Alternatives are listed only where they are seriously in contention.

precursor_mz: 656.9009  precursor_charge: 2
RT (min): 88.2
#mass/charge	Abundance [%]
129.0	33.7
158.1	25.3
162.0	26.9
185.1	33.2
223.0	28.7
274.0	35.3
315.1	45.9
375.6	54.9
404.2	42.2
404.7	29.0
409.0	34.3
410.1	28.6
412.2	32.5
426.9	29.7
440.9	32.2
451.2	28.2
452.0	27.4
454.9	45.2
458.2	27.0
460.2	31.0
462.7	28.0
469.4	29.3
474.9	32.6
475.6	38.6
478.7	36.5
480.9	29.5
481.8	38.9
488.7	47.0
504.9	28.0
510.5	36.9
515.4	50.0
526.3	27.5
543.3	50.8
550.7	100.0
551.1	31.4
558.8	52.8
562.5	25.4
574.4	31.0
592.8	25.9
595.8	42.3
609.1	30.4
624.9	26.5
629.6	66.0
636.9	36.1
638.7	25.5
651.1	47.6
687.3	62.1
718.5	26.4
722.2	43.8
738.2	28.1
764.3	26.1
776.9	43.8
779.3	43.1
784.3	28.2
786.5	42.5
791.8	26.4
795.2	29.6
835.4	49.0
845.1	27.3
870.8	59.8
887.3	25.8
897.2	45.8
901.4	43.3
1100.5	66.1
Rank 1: VLAQDVTAVLKR
Chance of being right: 98%
Modified residues: none | Elemental formula: C58H105N17O17 | Error: -0.1 ppm | Explained intensity: 20% | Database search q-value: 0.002 | Protein match: Phosphoribosylformylglycinamidine cyclo-ligase (purM, Q0K769) | Organism: Cupriavidus necator | Residues the ladder does not order: V1-L2, A3-Q4, T7-R12
Assignments:
y6	687.3
y7	786.5
y8	901.4
y8^2	451.2
y10	1100.5
y10^2	550.7
b4	412.2
y1-NH3	158.1
a2	185.1
y4 or y9^2	515.4

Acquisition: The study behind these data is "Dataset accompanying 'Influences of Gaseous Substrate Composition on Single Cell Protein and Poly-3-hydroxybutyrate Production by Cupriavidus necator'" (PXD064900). Species: Cupriavidus necator H16. Sample details: strain: H16 (ATCC 17699); material: cell pellet; medium: defined minimal medium DSM 55 modified. Proteins were proteolysed with trypsin. These spectra were measured on Orbitrap Fusion Lumos. Fragments were measured at unit resolution, so match them within 0.5 m/z.